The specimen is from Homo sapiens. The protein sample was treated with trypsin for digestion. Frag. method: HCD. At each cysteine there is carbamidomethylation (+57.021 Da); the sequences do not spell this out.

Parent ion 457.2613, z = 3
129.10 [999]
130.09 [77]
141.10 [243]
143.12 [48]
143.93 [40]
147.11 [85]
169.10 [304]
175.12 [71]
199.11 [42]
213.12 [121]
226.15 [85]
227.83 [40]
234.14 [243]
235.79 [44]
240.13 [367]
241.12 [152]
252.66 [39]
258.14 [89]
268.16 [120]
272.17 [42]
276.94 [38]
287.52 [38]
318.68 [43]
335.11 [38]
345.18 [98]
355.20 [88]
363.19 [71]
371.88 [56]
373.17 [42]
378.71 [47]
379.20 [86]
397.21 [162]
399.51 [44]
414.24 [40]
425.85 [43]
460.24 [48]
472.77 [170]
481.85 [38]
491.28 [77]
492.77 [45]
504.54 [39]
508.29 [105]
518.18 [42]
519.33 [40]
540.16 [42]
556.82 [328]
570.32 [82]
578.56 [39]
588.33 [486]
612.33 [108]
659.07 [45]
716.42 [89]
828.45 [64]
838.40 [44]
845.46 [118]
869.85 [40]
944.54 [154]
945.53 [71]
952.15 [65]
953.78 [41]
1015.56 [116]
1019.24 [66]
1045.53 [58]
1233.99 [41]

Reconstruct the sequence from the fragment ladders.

The neutral mass calculated from the precursor m/z 457.2613 and charge 3+ is 1368.762 Da.

y fragments, read from the C-terminus, starting with one water and one proton (19.018):
y1 147.11: +128.09 = K
y2 234.14: +87.03 = S
y3 363.19: +129.05 = E
y4 491.28: +128.09 = K
y5 588.33: +97.05 = P
y6 716.42: +128.09 = K
y7 845.46: +129.04 = E
y8 944.54: +99.08 = V
y9 1015.56: +71.02 = A
MH+ - last y ion: 354.21 = an unassigned stretch

Reading the b ions from the N-terminus, with a proton (1.007) as the start:
b2 258.14: +257.13 = a gap consistent with A + W, or E + K, or R + T
b3 355.20: +97.06 = P

Together the steps give <gap 257.13>PAVEKPKESK, with each open stretch written as its mass.

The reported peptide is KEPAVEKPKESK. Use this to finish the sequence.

KE weighs 257.138, for the gap of 257.13.
The whole peptide comes to 1368.761 Da, against 1368.762 measured.

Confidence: almost certain
Fragment annotation:
- 147.11: y1
- 234.14: y2
- 363.19: y3
- 491.28: y4
- 588.33: y5
- 716.42: y6
- 845.46: y7
- 944.54: y8
- 472.77: y8²⁺
- 1015.56: y9
- 508.29: y9²⁺
- 556.82: y10²⁺
- 258.14: b2
- 355.20: b3
- 612.33: b11²⁺
- 129.10: y1-H2O
- 130.09: y1-NH3
- 345.18: y3-H2O
- 570.32: y5-H2O
- 828.45: y7-NH3
- 414.24: y7-H2O²⁺
- 240.13: b2-H2O
- 241.12: b2-NH3
- 169.10: b3-H2O²⁺
- 226.15: int KP
- 268.16: int PAV
- 397.21: int EPAV